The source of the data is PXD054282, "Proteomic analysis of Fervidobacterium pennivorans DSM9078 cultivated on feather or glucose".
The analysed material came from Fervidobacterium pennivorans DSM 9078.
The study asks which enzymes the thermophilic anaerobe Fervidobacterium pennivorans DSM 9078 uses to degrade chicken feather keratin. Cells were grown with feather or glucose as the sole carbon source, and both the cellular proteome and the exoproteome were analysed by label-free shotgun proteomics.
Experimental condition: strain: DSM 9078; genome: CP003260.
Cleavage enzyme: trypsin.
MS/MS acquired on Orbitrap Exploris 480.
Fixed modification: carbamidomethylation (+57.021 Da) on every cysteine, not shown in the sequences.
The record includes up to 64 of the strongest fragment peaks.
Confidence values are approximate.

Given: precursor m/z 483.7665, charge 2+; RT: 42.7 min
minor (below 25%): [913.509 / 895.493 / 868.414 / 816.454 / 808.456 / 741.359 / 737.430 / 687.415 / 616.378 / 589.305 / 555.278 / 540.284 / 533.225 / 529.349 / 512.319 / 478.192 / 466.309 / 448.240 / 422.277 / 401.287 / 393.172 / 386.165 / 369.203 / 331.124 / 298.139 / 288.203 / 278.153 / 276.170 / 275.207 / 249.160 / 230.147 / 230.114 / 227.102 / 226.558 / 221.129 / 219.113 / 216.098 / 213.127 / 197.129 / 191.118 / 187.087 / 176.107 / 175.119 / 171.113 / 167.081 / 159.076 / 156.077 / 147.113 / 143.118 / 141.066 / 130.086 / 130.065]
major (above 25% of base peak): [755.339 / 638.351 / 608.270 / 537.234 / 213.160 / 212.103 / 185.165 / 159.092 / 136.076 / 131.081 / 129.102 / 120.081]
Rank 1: ASAVSEFKK
Probability correct: 99%
Alternative assignments: none
PTMs: none; Monoisotopic mass: 965.5182 Da; Error: +0.3 ppm; Explained intensity: 36%; Cleavages seen: 7 of 8; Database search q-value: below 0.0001; Protein match: Large ribosomal subunit protein uL1 (rplA, H9UCM6); Protein positions: 151-159; Species: Fervidobacterium pennivorans; Residues the ladder does not order: S5-E6
Fragment ions:
imm F 120.08
y1-H2O 129.10
y1-NH3 130.09
a2 131.08
b2-H2O 141.07
y1 147.11
b2 159.08
b3-H2O 212.10
b3 230.11
y2 275.21
y3 422.28
y5 638.35
y6 737.43
y7 808.46
y8 895.49